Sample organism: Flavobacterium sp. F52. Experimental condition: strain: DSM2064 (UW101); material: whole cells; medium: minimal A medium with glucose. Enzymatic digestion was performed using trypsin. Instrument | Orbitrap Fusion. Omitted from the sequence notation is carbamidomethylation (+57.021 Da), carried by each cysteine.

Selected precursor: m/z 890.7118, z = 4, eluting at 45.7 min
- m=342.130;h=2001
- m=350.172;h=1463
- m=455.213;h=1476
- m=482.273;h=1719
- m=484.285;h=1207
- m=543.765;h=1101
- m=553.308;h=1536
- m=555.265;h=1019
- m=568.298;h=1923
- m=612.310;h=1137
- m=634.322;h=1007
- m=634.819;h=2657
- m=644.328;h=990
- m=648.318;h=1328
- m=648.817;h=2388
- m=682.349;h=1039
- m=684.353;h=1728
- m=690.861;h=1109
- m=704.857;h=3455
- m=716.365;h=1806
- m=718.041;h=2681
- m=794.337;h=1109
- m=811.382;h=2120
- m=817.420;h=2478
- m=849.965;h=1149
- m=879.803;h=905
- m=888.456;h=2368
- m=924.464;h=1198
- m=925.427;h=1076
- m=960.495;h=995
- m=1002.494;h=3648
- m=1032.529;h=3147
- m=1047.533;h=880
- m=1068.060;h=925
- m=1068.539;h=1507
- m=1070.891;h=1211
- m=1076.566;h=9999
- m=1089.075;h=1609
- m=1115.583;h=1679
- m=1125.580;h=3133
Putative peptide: SVYADEFIKQNIPDELLNEILINATYAPTHK
How sure: strong, 90%
Mods: none
Calculated monoisotopic mass: 3558.8246 Da
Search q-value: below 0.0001
Neutral mass: 3558.818 Da
Interpreted peaks: y19 2+ 1076.566, y9 1002.494, b12 2+ 704.857, y19 3+ 718.041, y7 817.420, y8 888.456, internal PDE 342.130, internal PDELL 568.298, y6 716.365, y4 482.273, y10 1115.583, y5 553.308, internal IPDE 455.213, b3 350.172, b11 2+ 648.318, y28 3+ 1070.891, internal IKQN 484.285, b7-H2O 794.337, b8 925.427, y19-NH3 2+ 1068.060